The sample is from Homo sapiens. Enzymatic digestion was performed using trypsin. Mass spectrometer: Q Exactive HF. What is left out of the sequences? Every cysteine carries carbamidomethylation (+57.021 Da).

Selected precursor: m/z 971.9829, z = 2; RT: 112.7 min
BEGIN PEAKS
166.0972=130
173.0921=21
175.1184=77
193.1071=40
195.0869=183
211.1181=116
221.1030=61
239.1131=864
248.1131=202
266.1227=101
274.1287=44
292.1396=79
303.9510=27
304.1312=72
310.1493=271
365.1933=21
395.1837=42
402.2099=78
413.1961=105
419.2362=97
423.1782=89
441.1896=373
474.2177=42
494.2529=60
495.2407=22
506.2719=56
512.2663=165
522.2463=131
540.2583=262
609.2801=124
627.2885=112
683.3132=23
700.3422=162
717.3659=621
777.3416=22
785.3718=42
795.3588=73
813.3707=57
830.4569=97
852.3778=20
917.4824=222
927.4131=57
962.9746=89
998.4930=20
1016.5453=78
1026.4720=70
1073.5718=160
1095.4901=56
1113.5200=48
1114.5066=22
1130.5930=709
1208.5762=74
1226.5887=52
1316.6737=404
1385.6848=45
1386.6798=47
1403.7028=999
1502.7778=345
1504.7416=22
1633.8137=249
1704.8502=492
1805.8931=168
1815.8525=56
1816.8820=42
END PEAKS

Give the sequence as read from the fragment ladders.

Given a precursor m/z of 971.9829 and a charge of 2+, the neutral mass equals 1941.951 Da.

Starting from water plus a proton (19.018), the y series reads from the C-terminus:
y1 175.1184: +156.1006 = R
y3 419.2362: +244.1178 = a gap that could be F + P, or L/I + M
y4 506.2719: +87.0357 = S
y6 717.3659: +211.0940 = a gap that could be N + P
y7 830.4569: +113.0910 = L/I
y8 917.4824: +87.0255 = S
y9 1016.5453: +99.0629 = V
y10 1073.5718: +57.0265 = G
y11 1130.5930: +57.0212 = G
y12 1316.6737: +186.0807 = W
y13 1403.7028: +87.0291 = S
y14 1502.7778: +99.0750 = V
y15 1633.8137: +131.0359 = M
y16 1704.8502: +71.0365 = A
y17 1805.8931: +101.0429 = T
From the final y ion to the full peptide (MH+): 137.07 = H

b ions read from the N-terminal end; the starting point is a proton (1.007):
b2 239.1131: +238.1058 = a gap that could be H + T
b3 310.1493: +71.0362 = A
b4 441.1896: +131.0403 = M
b5 540.2583: +99.0687 = V
b6 627.2885: +87.0302 = S
b7 813.3707: +186.0822 = W
b(n) 927.4131: +114.0424 = tentatively N, or G + G
b(n) 1026.4720: +99.0589 = V
b(n) 1113.5200: +87.0480 = S
b(n) 1226.5887: +113.0687 = L/I

Result: HTAMVSWGGVSL[gap 211.0940]S[gap 244.1178]R, incomplete where a mass is shown. Read L as L or I.

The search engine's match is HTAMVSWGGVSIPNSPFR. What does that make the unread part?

The gap of 211.0940 is PN, calculated 211.096.
The gap of 244.1178 is PF, calculated 244.121.
Total: 1941.952 Da calculated, 1941.951 Da from the precursor.

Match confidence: very strong
Fragment matches:
* 173.0921 = internal TA
* 175.1184 = y1
* 211.1181 = a2
* 221.1030 = b2-H2O
* 239.1131 = b2
* 292.1396 = b3-H2O
* 304.1312 = internal TAM
* 310.1493 = b3
* 402.2099 = y3-NH3
* 413.1961 = a4
* 419.2362 = y3
* 423.1782 = b4-H2O
* 441.1896 = b4
* 506.2719 = y4
* 512.2663 = a5
* 522.2463 = b5-H2O
* 540.2583 = b5
* 609.2801 = b6-H2O
* 627.2885 = b6
* 700.3422 = y6-NH3
* 717.3659 = y6
* 785.3718 = a7
* 795.3588 = b7-H2O
* 813.3707 = b7
* 830.4569 = y7
* 852.3778 = b8-H2O
* 917.4824 = y8
* 927.4131 = b9
* 962.9746 = prec-H2O++
* 1016.5453 = y9
* 1026.4720 = b10
* 1073.5718 = y10
* 1095.4901 = b11-H2O
* 1113.5200 = b11
* 1130.5930 = y11
* 1208.5762 = b12-H2O
* 1226.5887 = b12
* 1316.6737 = y12
* 1385.6848 = y13-H2O
* 1386.6798 = y13-NH3
* 1403.7028 = y13
* 1502.7778 = y14
* 1633.8137 = y15
* 1704.8502 = y16
* 1805.8931 = y17